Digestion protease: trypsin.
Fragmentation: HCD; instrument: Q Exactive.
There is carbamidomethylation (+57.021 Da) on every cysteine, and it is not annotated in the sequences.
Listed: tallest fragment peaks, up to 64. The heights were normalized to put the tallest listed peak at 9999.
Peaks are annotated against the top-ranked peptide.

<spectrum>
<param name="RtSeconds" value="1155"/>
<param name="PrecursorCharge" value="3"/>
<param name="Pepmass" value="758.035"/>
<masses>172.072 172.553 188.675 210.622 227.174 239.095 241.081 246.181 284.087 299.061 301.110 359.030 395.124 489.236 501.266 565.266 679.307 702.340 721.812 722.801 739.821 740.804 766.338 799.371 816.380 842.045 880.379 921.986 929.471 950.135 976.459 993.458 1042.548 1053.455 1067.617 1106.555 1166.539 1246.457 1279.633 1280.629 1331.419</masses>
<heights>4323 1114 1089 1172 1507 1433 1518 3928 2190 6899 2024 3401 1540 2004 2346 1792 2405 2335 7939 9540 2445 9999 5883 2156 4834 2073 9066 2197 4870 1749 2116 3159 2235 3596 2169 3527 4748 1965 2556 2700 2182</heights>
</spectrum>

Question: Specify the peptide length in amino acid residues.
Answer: A total of 22 residues.

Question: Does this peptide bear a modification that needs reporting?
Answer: Yes. To report: oxidation on M19.

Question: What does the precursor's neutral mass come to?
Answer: The value is 2271.083 Da, the product of (m/z − 1.00728) and 3.

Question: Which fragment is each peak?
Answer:
| m/z | ion |
|---|---|
| 246.181 | y(2) |
| 565.266 | y(5) |
| 679.307 | y(6) |
| 766.338 | y(7) |
| 880.379 | y(8) |
| 993.458 | y(9) |
| 1106.555 | y(10) |
| 921.986 | y(18)++ |
| 172.072 | b(2) |
| 301.110 | b(3) |
| 1053.455 | b(11) |
| 1166.539 | b(12) |
| 1279.633 | b(13) |
| 501.266 | y(5)-CH4SO |
| 702.340 | y(7)-CH4SO |
| 816.380 | y(8)-CH4SO |
| 929.471 | y(9)-CH4SO |
| 1042.548 | y(10)-CH4SO |
| 284.087 | b(3)-NH3 |
| 1280.629 | b(13) isotope |

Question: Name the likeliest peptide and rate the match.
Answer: GNEEAGTTHGVLLLNSNGM(ox)DVK (high)

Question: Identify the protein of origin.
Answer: Maltase (AT9943_LOCUS18913, A0A7G2FDZ4, Arabidopsis thaliana), residues 666 to 687 (not unique: other genes encoding it, 1).

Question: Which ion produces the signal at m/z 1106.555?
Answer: Peak at m/z 1106.555, assigned y(10): the last 10 residues (LLNSNGMDVK), charge 1+.

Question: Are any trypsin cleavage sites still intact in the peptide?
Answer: The peptide contains none.